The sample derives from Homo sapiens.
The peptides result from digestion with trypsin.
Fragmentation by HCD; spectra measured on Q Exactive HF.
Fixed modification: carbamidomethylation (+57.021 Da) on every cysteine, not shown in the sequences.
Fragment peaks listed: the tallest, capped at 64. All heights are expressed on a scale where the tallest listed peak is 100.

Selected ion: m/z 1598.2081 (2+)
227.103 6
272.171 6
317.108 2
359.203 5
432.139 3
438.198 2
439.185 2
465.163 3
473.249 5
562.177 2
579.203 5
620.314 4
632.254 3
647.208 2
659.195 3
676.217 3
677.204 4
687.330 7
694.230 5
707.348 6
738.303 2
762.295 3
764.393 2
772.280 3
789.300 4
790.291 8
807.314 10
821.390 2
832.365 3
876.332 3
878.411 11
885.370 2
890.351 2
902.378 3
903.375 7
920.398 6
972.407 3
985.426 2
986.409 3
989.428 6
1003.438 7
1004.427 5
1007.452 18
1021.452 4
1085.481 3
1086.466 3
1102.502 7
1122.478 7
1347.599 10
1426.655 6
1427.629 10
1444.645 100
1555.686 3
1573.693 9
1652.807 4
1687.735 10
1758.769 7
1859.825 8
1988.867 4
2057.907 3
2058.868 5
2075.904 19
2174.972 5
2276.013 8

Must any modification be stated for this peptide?
No, none to report.

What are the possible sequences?
1. DNSDFDLLTVSETANEPPQDEGNSFNSPR	high, 99%

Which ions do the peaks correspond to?
y2 272.171 | y3 359.203 | y4 473.249 | y5 620.314 | y6 707.348 | y7 821.390 | y8 878.411 | y9 1007.452 | y10 1122.478 | y12 1347.599 | y13 1444.645 | y14 1573.693 | y15 1687.735 | y16 1758.769 | y17 1859.825 | y18 1988.867 | y19 2075.904 | y20 2174.972 | y21 2276.013 | b3 317.108 | b4 432.139 | b5 579.203 | b6 694.230 | b7 807.314 | b8 920.398 | b9 1021.452 | y9-18 989.428 | y13-18 1426.655 | y13-17 1427.629 | y14-18 1555.686 | y18-17^2+ 986.409 | y19-18 2057.907 | y19-17 2058.868 | b5-17 562.177 | b6-18 676.217 | b6-17 677.204 | b7-18 789.300 | b7-17 790.291 | b8-18 902.378 | b8-17 903.375 | b9-18 1003.438 | b9-17 1004.427 | b10-18 1102.502 | internal-EP 227.103 | internal-NEPP 438.198 | internal-SDFD 465.163

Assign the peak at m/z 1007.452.
The signal at m/z 1007.452 is annotated y9: the last 9 residues (EGNSFNSPR), charge 1+.

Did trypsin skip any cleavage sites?
It has none.

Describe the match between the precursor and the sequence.
Expected m/z 1598.2029; deviation +3.3 ppm.